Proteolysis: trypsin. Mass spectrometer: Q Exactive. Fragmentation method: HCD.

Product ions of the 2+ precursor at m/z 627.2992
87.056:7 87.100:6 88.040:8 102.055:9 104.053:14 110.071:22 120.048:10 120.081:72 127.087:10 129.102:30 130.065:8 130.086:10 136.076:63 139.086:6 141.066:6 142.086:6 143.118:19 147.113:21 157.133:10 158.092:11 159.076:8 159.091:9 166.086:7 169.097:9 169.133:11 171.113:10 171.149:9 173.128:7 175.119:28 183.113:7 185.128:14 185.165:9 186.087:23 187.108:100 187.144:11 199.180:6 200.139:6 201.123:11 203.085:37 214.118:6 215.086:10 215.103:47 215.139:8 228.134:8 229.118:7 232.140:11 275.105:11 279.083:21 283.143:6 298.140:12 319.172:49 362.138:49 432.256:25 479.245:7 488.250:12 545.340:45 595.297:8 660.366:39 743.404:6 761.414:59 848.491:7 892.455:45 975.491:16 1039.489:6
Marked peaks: 175.119 = y1 +R; 232.140 = y2 +G; 319.172 = y3 +S; 432.256 = y4 +I; 545.340 = y5 +L; 660.366 = y6 +D; 761.414 = y7 +T; 892.455 = y8 +M; 1039.489 = y9 +M[Oxidation]; 215.103 = b2 +DV; 362.138 = b3 +M[Oxidation]; 158.092 = y1-NH3; 743.404 = y7-H2O; 975.491 = y9-CH4SO; 298.140 = b3-CH4SO; 88.040 = a1; 187.108 = a2; 595.297 = precursor-CH4SO++; 173.128 = int(IS-CO); 183.113 = int(IS-H2O); 201.123 = int(IS); 229.118 = int(DL); 279.083 = int(M[Oxidation]M); 104.053 = imm(M)
Proposed peptide: DVM[Oxidation]MTDLISGR
Est. probability: 99%
Alternatives: nothing close
PTMs: oxidation on M3; Precursor mass error: +3.7 ppm; Matched intensity: 53%; Cleavages seen: 9 of 10; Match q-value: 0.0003; Precursor neutral mass: 1252.584 Da; Order not fixed by the main ion series: D1-V2